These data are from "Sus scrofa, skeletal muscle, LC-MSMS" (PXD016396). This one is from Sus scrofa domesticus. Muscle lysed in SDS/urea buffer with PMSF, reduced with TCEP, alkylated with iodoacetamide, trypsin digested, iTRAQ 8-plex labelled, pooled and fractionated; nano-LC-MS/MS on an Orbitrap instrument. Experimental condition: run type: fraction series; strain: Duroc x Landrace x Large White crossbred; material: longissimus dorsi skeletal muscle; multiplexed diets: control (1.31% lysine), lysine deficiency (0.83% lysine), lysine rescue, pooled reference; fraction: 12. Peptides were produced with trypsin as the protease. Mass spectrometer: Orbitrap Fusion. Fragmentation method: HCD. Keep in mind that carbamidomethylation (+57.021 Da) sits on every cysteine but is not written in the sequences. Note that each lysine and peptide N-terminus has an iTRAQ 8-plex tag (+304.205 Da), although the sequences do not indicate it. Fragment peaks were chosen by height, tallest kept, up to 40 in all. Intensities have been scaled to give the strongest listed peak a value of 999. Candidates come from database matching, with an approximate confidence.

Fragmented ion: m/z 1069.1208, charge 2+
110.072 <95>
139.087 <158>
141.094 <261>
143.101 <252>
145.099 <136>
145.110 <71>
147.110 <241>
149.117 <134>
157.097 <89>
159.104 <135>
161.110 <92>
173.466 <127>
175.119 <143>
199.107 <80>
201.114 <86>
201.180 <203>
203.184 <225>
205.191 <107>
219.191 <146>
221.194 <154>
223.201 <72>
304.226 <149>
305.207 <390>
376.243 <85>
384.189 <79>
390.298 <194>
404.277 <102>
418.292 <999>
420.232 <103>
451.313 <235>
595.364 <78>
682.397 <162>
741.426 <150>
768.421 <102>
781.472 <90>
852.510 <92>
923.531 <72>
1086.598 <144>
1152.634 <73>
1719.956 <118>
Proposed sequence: IPGTGALASAAAAVSGSK [90%]
PTMs: only the fixed ones
Calculated mass: 2136.2364 Da
Bond coverage: 8 of 17
Precursor neutral mass: 2136.227 Da
Residues the ladder does not order: P2-A8, S9-A11, G16-S17
Fragment ions: intact tag = 305.207; a1 = 390.298; b1 = 418.292; y1 = 451.313; y3 = 595.364; y4 = 682.397; y5 = 781.472; y6 = 852.510; y7 = 923.531; y10 = 1152.634; y17 = 1719.956